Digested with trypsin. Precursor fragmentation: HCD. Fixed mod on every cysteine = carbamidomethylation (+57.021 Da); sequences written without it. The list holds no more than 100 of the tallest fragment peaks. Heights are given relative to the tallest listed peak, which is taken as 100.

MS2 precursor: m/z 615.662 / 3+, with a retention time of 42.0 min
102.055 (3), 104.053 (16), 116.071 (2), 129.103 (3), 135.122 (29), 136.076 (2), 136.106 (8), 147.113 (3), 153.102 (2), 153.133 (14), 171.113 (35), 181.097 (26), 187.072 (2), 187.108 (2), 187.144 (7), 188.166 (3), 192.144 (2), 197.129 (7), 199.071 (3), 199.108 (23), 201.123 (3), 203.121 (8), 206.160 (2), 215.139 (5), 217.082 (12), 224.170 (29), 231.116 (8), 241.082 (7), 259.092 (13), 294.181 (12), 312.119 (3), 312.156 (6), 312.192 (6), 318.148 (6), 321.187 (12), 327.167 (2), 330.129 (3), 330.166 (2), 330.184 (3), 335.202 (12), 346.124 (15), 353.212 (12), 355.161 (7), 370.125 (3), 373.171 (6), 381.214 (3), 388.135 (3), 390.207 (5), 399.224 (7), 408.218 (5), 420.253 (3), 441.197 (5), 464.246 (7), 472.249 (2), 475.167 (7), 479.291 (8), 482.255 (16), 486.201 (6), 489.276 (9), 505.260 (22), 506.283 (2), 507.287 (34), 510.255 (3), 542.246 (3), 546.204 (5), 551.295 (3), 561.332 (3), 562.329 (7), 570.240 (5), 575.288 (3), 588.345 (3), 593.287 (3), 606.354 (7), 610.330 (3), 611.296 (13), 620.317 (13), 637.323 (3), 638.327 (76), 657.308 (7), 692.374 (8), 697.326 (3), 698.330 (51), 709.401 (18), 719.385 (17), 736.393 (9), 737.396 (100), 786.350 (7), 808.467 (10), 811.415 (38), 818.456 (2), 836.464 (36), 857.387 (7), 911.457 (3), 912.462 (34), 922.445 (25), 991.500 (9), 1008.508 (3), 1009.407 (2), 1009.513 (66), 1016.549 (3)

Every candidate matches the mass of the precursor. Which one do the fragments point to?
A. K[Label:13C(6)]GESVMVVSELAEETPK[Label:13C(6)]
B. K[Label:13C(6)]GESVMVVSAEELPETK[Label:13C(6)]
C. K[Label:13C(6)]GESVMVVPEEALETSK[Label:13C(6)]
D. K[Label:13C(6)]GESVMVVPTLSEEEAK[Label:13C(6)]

K[Label:13C(6)]GESVMVVPTLSEEEAK[Label:13C(6)], listed as D. How many b and y ions does each candidate match? 11 for A, 11 for B, 13 for C and 18 for D.

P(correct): 99%
Fragment annotation:
737.396 b7
638.327 b6
1009.513 y9
698.330 y6
811.415 y7
836.464 b8
171.113 PT-CO internal
507.287 b5
912.462 y8
135.122 y1-H2O
224.170 y2
181.097 PT-H2O internal
199.108 PT internal
505.260 y9++
709.401 a7
719.385 y13++
482.255 y4
104.053 imm(M)
346.124 SEE internal
153.133 y1
259.092 EE internal
620.317 b6-H2O
611.296 y5
294.181 PTL-H2O internal
217.082 ES internal
335.202 y3-H2O
321.187 b3
353.212 y3
808.467 a8
991.500 y9-H2O
489.276 b5-H2O
479.291 a5
136.106 y1-NH3
231.116 VM internal
203.121 VM-CO internal
657.308 PTLSEE internal
464.246 y4-H2O
197.129 VP internal
475.167 SEEE internal
187.144 TL-CO internal
399.224 PTLS internal
241.082 EE-H2O internal
318.148 SVM internal
312.156 LSE-H2O internal
373.171 GESV internal
312.192 PTL internal
390.207 b4-H2O
408.218 b4
215.139 TL internal
199.071 ES-H2O internal
102.055 imm(E)
1016.549 b10-H2O
201.123 LS internal
610.330 a6
370.125 EEE-H2O internal
593.287 y5-H2O
312.119 EEA-H2O internal
388.135 EEE internal
330.184 VMV internal
330.129 EEA internal
330.166 LSE internal
206.160 y2-H2O
187.108 SV internal
818.456 b8-H2O
192.144 b2
187.072 GE internal